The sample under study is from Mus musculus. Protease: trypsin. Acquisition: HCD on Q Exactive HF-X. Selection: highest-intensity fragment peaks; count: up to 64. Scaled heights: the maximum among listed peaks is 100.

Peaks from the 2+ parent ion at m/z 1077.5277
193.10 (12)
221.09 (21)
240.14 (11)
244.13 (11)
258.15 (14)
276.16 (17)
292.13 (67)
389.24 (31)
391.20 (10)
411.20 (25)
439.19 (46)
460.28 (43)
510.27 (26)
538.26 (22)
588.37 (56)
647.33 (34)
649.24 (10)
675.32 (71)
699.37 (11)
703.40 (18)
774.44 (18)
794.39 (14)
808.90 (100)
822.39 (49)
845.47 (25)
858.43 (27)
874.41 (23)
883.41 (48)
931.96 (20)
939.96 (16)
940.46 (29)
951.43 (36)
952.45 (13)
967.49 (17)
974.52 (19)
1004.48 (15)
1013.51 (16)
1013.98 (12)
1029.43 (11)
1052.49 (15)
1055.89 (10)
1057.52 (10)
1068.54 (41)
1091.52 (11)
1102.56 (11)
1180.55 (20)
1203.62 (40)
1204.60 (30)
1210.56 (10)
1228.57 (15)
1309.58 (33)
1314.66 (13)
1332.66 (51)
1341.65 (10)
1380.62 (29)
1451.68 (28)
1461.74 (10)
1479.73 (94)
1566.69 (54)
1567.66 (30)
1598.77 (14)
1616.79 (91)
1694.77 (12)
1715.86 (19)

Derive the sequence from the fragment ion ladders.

Since the precursor at m/z 1077.5277 has charge 2+, its neutral mass is 2153.041 Da.

From the C-terminus, the y series, with water plus one proton (19.018) as its origin:
y2 276.16: +257.14 = perhaps E + K, or R + T (order unknown)
y3 389.24: +113.08 = L/I
y4 460.28: +71.04 = A
y5 588.37: +128.09 = K
y6 703.40: +115.03 = D
y7 774.44: +71.04 = A
y8 845.47: +71.03 = A
y9 974.52: +129.05 = E
y10 1102.56: +128.04 = Q
y11 1203.62: +101.06 = T
y12 1332.66: +129.04 = E
y13 1479.73: +147.07 = F
y14 1616.79: +137.06 = H
y15 1715.86: +99.07 = V
Intact peptide (MH+) less the final y ion: 438.19 = a gap, not read here

Reading from the N-terminal end, the b series starts at a proton (1.007):
b2 221.09: +220.08 = perhaps G + Y (order unknown)
b3 292.13: +71.04 = A
b4 439.19: +147.06 = F
b5 538.26: +99.07 = V
b6 675.32: +137.06 = H
b7 822.39: +147.07 = F
b8 951.43: +129.04 = E
b9 1052.49: +101.06 = T
b10 1180.55: +128.06 = Q
b11 1309.58: +129.03 = E
b12 1380.62: +71.04 = A
b13 1451.68: +71.06 = A
b14 1566.69: +115.01 = D
b15 1694.77: +128.08 = K

Reading, N- to C-terminus: [220.08]AFVHFETQEAADKAL[257.14] (unresolved stretches are given as masses). L = Leu or Ile.

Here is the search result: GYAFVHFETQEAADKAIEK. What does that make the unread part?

220.08 = GY (calculated 220.085)
257.14 = EK (calculated 257.138)
The whole peptide comes to 2153.043 Da, against 2153.041 measured.

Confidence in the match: 0.99
Assignments:
193.10  a2
221.09  b2
244.13  internal DK
258.15  y2-18
276.16  y2
292.13  b3
389.24  y3
411.20  a4
439.19  b4
460.28  y4
510.27  a5
538.26  b5
588.37  y5
647.33  a6
675.32  b6
703.40  y6
774.44  y7
794.39  a7
808.90  y14^2
822.39  b7
845.47  y8
858.43  y15^2
874.41  b16-18^2
883.41  b16^2
931.96  y16^2
939.96  b17^2
940.46  b17^2 M+1
951.43  b8
967.49  y17^2
974.52  y9
1004.48  b18^2
1052.49  b9
1068.54  parent-18^2
1102.56  y10
1180.55  b10
1203.62  y11
1309.58  b11
1314.66  y12-18
1332.66  y12
1380.62  b12
1451.68  b13
1461.74  y13-18
1479.73  y13
1566.69  b14
1598.77  y14-18
1616.79  y14
1694.77  b15
1715.86  y15